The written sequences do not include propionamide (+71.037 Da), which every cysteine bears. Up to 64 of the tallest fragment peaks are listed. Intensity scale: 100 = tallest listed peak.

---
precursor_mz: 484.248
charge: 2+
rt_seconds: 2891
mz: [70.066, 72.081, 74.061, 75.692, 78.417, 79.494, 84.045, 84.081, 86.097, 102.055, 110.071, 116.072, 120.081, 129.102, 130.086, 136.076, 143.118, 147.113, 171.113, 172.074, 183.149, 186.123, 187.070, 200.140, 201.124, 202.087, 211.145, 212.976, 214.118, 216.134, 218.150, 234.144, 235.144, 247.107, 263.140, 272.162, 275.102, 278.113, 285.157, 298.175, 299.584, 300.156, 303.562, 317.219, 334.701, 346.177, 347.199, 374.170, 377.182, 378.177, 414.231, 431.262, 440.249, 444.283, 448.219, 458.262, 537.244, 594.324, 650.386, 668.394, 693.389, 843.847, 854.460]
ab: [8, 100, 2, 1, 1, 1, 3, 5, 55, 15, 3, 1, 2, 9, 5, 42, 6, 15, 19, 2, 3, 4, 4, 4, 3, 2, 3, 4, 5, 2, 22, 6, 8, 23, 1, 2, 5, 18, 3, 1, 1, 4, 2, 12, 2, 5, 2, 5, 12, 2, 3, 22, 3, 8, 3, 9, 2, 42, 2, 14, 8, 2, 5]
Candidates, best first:
1) [Gln->pyro-Glu]-QYVYNVAK | 99%
Calculated monoisotopic mass: 966.4811 Da
Share of listed intensity explained: 71%
Cleavages seen: 6 of 7
Taxon: Bos taurus
Peak labels:
72.081,imm(V)
594.324,y5
136.076,imm(Y)
247.107,a2
431.262,y4
218.150,y2
171.113,internal-VA
278.113,internal-YN
147.113,y1
317.219,y3
377.182,internal-VYN
129.102,y1-H2O
693.389,y6
235.144,internal-YV-CO
143.118,internal-VA-CO
346.177,a3
84.081,imm(K-NH3)
275.102,b2
130.086,y1-NH3
214.118,internal-NV
374.170,b3
200.140,y2-H2O
186.123,internal-NV-CO
201.124,y2-NH3
414.231,y4-NH3
84.045,a1
285.157,internal-NVA
448.219,internal-YNVA
216.134,y4²⁺
347.199,y6²⁺
263.140,internal-YV

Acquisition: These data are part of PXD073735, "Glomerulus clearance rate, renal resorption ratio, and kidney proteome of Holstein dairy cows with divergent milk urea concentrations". The sample material stems from Bos taurus. Conditions of this sample: strain: German Holstein; material: kidney cortex and medulla; medium: total mixed ration, 15% crude protein. The enzyme used for digestion was trypsin. For these measurements the instrument was Q Exactive HF.